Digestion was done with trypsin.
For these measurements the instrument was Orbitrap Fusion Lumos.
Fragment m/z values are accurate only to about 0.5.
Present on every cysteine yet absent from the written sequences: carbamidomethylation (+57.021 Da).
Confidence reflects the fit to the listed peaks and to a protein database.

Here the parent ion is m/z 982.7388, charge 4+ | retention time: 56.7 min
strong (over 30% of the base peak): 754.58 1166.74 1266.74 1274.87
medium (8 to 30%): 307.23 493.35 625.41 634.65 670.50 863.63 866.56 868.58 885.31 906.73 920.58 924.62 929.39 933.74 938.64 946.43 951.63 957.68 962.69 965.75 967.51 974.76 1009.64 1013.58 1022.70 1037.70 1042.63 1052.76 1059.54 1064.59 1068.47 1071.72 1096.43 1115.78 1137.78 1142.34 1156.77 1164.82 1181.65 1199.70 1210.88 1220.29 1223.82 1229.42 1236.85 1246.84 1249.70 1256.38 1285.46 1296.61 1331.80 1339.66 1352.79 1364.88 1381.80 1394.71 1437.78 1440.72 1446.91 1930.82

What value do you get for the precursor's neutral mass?
Mass (neutral) 3926.926 Da, computed as (m/z − 1.00728) × 4.

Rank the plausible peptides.
NAIVRSLPSVETLGCTSVICSDKTGTLTTNQMSVCK (0.99)

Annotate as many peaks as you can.
307.23 y2
493.35 y4
634.65 b12++
670.50 y12++
754.58 b7
866.56 y7
920.58 b9-H2O
938.64 b9
967.51 y8
1009.64 a10
1013.58 y18-H2O++
1022.70 y18++
1037.70 b10
1068.47 y9
1115.78 y20++
1166.74 b11
1181.65 y10
1210.88 y33+++
1249.70 b12-H2O
1274.87 y23++
1339.66 y12
1381.80 y25++
1440.72 y13
1930.82 y17

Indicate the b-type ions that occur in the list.
b7, b9, b10, b11 and b12.

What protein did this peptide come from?
Calcium-transporting ATPase (ATP2A1, A0ABM5GSL3), residues 330 to 365.

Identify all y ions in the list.
y2, y4, y7, y8, y9, y10, y12, y13, y17, y18, y20, y23, y25 and y33.

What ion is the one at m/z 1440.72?
m/z: 1440.72 | Ion: y13 | Description: the last 13 residues (TGTLTTNQMSVCK), charge 1+